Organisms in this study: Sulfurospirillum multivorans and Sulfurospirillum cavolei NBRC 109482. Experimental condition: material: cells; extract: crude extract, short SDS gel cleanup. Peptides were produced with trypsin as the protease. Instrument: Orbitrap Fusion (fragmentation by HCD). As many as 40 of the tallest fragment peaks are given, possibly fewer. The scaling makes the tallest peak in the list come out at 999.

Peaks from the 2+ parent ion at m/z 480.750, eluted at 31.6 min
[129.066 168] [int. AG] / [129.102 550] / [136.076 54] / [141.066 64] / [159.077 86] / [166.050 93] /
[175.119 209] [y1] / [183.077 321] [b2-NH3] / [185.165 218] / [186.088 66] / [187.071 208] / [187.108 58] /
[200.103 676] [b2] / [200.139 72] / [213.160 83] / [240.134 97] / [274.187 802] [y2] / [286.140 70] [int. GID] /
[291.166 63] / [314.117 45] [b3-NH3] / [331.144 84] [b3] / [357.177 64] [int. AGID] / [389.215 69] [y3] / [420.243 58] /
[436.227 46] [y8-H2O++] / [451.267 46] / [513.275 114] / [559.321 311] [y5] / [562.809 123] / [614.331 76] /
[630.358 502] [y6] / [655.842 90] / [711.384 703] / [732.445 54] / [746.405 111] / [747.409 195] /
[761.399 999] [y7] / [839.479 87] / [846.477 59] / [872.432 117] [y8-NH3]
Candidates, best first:
* AQMAGIDVR (confidence 99%)
Mods: none | Elemental formula: C39H69N13O13S | Taxon: Sulfurospirillum multivorans